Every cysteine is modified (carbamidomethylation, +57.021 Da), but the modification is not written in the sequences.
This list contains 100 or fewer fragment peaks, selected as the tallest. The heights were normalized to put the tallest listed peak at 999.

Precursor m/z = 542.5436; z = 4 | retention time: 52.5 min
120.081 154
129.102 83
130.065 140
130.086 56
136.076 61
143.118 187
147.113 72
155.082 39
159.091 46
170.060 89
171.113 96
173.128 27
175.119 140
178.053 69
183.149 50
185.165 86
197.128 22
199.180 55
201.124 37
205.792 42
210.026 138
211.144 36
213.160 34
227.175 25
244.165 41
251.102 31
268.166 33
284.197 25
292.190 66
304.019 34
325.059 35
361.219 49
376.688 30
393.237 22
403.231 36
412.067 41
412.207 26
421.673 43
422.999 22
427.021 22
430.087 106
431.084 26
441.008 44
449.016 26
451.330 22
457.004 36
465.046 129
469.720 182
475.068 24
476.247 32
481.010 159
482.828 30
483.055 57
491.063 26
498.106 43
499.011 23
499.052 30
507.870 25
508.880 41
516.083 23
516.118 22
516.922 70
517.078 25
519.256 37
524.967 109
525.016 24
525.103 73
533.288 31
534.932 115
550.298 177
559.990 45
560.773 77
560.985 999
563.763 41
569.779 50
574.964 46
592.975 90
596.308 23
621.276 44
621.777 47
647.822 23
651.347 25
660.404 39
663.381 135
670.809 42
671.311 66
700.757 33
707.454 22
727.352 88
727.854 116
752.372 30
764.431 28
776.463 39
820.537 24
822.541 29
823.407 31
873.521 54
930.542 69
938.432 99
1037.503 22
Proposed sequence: RHVTEEADVTVGPLIFLDR (very strong)
PTMs: none
Precursor error: +0.9 ppm
Matched intensity: 22%
Bond coverage: 13 of 18
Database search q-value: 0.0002
Protein: Zona pellucida sperm-binding protein 3 (ZP3, P21754)
Residues: 352-370
Assigned peaks:
175.119: y1 +R
403.231: y3 +LD
550.298: y4 +F
663.381: y5 +I
776.463: y6 +L
873.521: y7 +P
930.542: y8 +G
393.237: b3 +RHV
752.372: b6 +TEE
376.688: b6++
823.407: b7 +A
412.207: b7++
938.432: b8 +D
469.720: b8++
1037.503: b9 +V
519.256: b9++
569.779: b10++ +T
647.822: b12++ +VG
560.773: b10-H2O++
268.166: internal GPL
120.081: imm(F)

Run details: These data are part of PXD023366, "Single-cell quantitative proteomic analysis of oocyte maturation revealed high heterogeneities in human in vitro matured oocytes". Origin (species): Homo sapiens. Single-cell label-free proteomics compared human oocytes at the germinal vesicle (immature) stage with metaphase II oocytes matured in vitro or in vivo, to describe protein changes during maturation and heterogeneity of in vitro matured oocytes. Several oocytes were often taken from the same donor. Conditions of this sample: material: oocyte (single cell); time: metaphase II; treatment: in vitro maturation. Cleavage enzyme: trypsin. Data were collected with HCD fragmentation on Q Exactive HF.